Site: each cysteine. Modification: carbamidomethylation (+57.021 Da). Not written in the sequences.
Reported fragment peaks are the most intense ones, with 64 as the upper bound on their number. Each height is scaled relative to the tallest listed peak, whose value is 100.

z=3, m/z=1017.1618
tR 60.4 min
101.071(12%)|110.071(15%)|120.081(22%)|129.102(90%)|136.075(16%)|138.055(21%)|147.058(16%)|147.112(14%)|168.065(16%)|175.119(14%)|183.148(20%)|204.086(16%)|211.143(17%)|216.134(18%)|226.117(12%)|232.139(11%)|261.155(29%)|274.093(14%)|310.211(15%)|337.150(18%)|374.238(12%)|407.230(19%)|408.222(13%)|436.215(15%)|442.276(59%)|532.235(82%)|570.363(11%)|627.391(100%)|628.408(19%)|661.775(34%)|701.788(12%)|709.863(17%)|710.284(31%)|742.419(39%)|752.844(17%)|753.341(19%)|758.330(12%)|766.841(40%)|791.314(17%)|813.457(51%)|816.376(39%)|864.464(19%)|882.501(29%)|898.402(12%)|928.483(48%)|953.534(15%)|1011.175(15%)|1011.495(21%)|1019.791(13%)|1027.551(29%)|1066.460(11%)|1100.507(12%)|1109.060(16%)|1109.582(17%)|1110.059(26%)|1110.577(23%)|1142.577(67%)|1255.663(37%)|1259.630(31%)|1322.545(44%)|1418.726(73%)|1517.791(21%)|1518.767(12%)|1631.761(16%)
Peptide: SKGSGDPSSSSSSGNPLVYLDVDAN(+0.98)GKPLGR
Certainty: 0.99
Also possible: none
Molecular formula: C127H205N37O50
Precursor mass error: -0.0 ppm
Species: Homo sapiens
Measured neutral mass: 3048.464 Da
Stretches of unproven order: S1-K2, G3-D6, P7-N15, P16-L17, P28-L29
Labelled peaks: imm Y 136.075 | y1 175.119 | PL-CO internal 183.148 | PL internal 211.143 | b2 216.134 | y2 232.139 | PLV internal 310.211 | y8++ 407.230 | y4 442.276 | b6 532.235 | y5 570.363 | y6 627.391 | b15++ 661.775 | b16-NH3++ 701.788 | y13++ 709.863 | y7 742.419 | b17-NH3++ 758.330 | b17++ 766.841 | y8 813.457 | b18++ 816.376 | y16++ 864.464 | y9 928.483 | prec-NH3+++ 1011.495 | y10 1027.551 | y11 1142.577 | y12 1255.663 | y25++ 1259.630 | b15 1322.545 | y13 1418.726 | y14 1517.791 | b18 1631.761

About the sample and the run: The origin of the sample is Homo sapiens. Sample details: material: ejaculated spermatozoa. MS/MS fragmentation: HCD.